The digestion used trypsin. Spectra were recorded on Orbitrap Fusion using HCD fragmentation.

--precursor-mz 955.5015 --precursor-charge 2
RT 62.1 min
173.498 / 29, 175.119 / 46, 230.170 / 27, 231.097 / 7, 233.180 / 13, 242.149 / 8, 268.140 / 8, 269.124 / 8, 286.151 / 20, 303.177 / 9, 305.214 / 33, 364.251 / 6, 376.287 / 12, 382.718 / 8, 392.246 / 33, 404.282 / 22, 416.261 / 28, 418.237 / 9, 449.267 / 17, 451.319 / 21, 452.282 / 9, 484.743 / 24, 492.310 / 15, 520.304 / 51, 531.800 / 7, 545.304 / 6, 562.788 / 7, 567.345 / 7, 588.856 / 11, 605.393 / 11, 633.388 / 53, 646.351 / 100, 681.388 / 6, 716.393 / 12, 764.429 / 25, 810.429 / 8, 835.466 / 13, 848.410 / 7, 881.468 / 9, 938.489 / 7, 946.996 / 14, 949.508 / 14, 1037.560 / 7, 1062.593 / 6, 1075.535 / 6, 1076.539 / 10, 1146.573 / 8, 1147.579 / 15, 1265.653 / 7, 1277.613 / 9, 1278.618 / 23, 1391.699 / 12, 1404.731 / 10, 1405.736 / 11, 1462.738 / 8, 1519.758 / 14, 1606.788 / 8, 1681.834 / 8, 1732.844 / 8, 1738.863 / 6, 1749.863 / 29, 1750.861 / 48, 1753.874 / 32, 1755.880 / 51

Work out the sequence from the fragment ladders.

Neutral precursor mass: 1908.988 Da, from m/z 955.5015 at charge 2+.

y ions, from the C-terminus, starting at water plus a proton (19.018):
y1 175.119: +156.101 = R
y2 303.177: +128.058 = Q
y3 416.261: +113.084 = L/I
y4 545.304: +129.043 = E
y5 646.351: +101.047 = T
y7 848.410: +202.059 = a gap (could be A + M, or D + S, in either order)
y9 1075.535: +227.125 = a gap (could be A + R, or L/I + N, or Q + V, in either order)
y10 1146.573: +71.038 = A
y11 1277.613: +131.040 = M
Beyond the last y ion, up to the whole peptide (MH+): 632.38 = an unassigned stretch

b ions: N-terminus first, starting mass one proton (1.007):
b1 392.246: +391.239 = S with the terminal +304.21
b2 449.267: +57.021 = G
b3 520.304: +71.037 = A
b4 633.388: +113.084 = L/I
b5 764.429: +131.041 = M
b6 835.466: +71.037 = A
b7 949.508: +114.042 = N
b8 1062.593: +113.085 = L/I

Combined: [TMTpro]-SGALMANL{202.059}TELQR. These steps give only the mass of each gap. L stands for leucine or isoleucine, which have the same mass.

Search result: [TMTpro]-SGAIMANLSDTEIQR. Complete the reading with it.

The gap of 202.059 is SD, calculated 202.059.
Peptide mass: 1908.990 Da (calculated).

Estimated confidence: 99%
Fragment annotation: 175.12 is y1; 231.10 is internal-TE; 242.15 is internal-IQ; 286.15 is y2-NH3; 303.18 is y2; 305.21 is cleaved tag; 364.25 is a1; 392.25 is b1; 416.26 is y3; 449.27 is b2; 492.31 is a3; 520.30 is b3; 545.30 is y4; 605.39 is a4; 633.39 is b4; 646.35 is y5; 764.43 is b5; 835.47 is b6; 848.41 is y7; 947.00 is precursor-NH3++; 949.51 is b7; 1062.59 is b8; 1075.54 is y9; 1146.57 is y10; 1277.61 is y11